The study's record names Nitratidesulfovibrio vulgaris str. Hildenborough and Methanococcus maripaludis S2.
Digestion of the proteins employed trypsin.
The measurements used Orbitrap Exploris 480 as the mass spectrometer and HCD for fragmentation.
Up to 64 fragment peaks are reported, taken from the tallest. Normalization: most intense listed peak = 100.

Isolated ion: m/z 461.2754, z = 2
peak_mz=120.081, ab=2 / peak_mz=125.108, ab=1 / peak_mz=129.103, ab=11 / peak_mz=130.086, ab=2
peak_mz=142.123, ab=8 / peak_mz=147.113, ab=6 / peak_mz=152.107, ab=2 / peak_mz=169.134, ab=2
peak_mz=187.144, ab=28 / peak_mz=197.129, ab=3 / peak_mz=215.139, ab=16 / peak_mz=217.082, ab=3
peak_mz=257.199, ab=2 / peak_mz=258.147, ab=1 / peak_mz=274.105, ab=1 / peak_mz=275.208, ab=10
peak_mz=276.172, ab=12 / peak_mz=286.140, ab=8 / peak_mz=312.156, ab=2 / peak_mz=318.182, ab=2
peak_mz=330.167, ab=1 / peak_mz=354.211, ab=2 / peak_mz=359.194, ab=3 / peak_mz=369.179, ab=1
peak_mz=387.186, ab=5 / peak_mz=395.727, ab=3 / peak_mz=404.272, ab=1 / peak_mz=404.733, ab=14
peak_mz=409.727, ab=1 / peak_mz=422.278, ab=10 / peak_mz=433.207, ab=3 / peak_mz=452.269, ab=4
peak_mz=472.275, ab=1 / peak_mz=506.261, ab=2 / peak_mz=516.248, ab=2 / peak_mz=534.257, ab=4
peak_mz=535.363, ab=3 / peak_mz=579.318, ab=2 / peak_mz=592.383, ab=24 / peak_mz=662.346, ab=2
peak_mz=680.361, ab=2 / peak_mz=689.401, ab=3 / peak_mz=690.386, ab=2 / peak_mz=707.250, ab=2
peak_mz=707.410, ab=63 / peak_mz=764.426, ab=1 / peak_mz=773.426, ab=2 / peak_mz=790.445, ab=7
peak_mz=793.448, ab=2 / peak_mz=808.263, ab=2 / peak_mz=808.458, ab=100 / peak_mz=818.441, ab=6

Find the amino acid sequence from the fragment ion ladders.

Taking the precursor at m/z 461.2754 with its charge of 2+, we get a neutral mass of 920.536 Da.

y ions read from the C-terminal end; the starting point is water plus a proton (19.018):
y1 147.113: +128.095 = K
y2 275.208: +128.095 = K
y3 422.278: +147.070 = F
y4 535.363: +113.085 = L/I
y5 592.383: +57.020 = G
y6 707.410: +115.027 = D
y7 808.458: +101.048 = T
MH+ exceeds the last y ion by 113.09, corresponding to L/I

b ladder as read from the N-terminus, with a proton (1.007) as the base:
b2 215.139: +214.132 = tentatively L/I + T, order unknown
b3 330.167: +115.028 = D
b4 387.186: +57.019 = G

The assignment is ITDGLFKK, and calculation gives its mass as 920.533 Da. Telling L from I takes more than these masses.

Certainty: 99%
Peak assignments: 120.081: immonium F, 129.103: y1-H2O, 130.086: y1-NH3, 147.113: y1, 187.144: a2, 197.129: b2-H2O, 215.139: b2, 217.082: internal TD, 257.199: y2-H2O, 274.105: internal TDG, 275.208: y2, 276.172: internal FK, 286.140: internal DGL, 312.156: b3-H2O, 318.182: internal GLF, 330.167: b3, 354.211: y6 2+, 359.194: a4, 369.179: b4-H2O, 387.186: b4, 395.727: y7-H2O 2+, 404.733: y7 2+, 422.278: y3, 433.207: internal DGLF, 452.269: p-H2O 2+, 535.363: y4, 592.383: y5, 689.401: y6-H2O, 690.386: y6-NH3, 707.410: y6, 790.445: y7-H2O, 808.458: y7